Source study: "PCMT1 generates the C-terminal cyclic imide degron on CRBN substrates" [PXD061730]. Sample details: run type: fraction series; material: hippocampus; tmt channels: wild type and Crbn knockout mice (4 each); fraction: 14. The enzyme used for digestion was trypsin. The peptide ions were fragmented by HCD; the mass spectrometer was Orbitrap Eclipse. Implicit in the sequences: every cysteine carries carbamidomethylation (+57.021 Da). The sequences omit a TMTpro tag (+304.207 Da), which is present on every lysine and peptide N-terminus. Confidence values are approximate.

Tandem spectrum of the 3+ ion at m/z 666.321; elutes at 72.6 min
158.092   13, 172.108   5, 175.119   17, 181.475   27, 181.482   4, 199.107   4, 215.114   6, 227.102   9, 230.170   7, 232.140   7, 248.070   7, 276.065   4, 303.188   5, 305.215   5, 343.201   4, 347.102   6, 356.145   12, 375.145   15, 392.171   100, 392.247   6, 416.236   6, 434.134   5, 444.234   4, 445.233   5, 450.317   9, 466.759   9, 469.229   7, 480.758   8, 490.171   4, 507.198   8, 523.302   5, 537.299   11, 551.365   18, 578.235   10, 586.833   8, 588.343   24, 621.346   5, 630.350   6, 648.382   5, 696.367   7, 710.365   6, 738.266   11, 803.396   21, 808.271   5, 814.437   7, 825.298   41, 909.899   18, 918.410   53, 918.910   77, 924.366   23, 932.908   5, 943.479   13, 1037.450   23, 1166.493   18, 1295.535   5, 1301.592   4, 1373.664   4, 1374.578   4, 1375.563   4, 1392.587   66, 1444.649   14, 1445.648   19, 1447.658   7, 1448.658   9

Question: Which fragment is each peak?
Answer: 158.092: y1-NH3; 175.119: y1; 199.107: internal-PE-CO; 215.114: y2-NH3; 227.102: internal-PE; 232.140: y2; 248.070: internal-SC; 276.065: internal-DC; 303.188: b3++; 305.215: cleaved tag; 343.201: b4-NH3++; 347.102: internal-CAD; 356.145: internal-PEE; 375.145: y3-NH3; 392.171: y3; 392.247: b1; 416.236: b5++; 434.134: internal-SCAD; 469.229: internal-PEEL; 480.758: b6++; 490.171: y4-NH3; 507.198: y4; 537.299: b7++; 578.235: y5; 586.833: b8++; 588.343: b3-NH3; 621.346: b9-H2O++; 630.350: b9++; 710.365: b10++; 738.266: y6; 803.396: b12++; 808.271: y7-NH3; 814.437: b5-NH3; 825.298: y7; 924.366: y8; 943.479: b6-NH3; 1037.450: y9; 1166.493: y10; 1295.535: y11; 1374.578: y12-H2O; 1375.563: y12-NH3; 1392.587: y12

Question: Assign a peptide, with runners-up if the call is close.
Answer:
1) SGRPEELVSCADCGR	very high

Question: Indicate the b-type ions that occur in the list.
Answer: b1, b3, b5, b6, b7, b8, b9, b10 and b12.

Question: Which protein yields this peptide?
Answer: Zinc finger protein DPF3 (DPF3, Q92784, Homo sapiens), residues 275 to 289; the same sequence is also encoded elsewhere (other genes: 1).

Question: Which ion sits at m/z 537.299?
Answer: The ion at m/z 537.299 is b7++, corresponding to the first 7 residues (SGRPEEL), charge 2+.

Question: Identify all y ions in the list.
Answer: y1, y2, y3, y4, y5, y6, y7, y8, y9, y10, y11 and y12.